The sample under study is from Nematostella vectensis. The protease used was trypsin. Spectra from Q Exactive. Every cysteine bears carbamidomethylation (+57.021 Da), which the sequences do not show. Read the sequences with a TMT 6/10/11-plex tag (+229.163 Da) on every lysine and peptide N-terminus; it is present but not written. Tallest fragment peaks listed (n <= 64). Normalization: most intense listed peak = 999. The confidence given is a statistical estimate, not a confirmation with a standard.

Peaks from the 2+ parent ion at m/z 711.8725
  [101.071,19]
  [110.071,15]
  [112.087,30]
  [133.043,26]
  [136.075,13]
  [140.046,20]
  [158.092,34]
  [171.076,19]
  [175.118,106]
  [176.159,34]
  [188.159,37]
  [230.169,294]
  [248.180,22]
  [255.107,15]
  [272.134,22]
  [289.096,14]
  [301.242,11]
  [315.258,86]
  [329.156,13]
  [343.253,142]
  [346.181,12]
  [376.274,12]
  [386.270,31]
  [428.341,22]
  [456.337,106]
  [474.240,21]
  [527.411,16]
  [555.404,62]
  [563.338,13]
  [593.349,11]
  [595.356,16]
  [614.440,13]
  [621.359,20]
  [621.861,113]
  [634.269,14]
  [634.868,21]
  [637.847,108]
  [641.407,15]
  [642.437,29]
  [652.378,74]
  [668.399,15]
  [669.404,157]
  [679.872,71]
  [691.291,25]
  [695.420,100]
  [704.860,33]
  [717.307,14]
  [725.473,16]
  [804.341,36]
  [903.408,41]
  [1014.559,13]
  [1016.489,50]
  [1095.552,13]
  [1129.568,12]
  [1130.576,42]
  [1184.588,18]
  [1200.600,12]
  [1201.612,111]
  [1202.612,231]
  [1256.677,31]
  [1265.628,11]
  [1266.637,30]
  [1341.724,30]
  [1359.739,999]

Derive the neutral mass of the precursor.
Multiplying (m/z − 1.00728) by 2 gives a neutral mass of 1421.730 Da.

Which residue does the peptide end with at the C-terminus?
Arginine [R].

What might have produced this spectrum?
LLVSM[Oxidation]CQGNR (confident, 99%)

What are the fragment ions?
101.071: imm Q, 112.087: imm R-NH3, 133.043: imm C(cam), 158.092: y_1-NH3, 175.118: y_1, 230.169: tag ion, 272.134: y_2-NH3, 315.258: a_1, 329.156: y_3-NH3, 343.253: b_1, 346.181: y_3, 428.341: a_2, 456.337: b_2, 474.240: y_4, 527.411: a_3, 555.404: b_3, 614.440: a_4, 634.269: y_5, 642.437: b_4, 679.872: p-CH4SO^2, 717.307: y_6-CH4SO, 725.473: b_5-CH4SO, 804.341: y_7-CH4SO, 903.408: y_8-CH4SO, 1016.489: y_9-CH4SO

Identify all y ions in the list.
y1, y3, y4 and y5.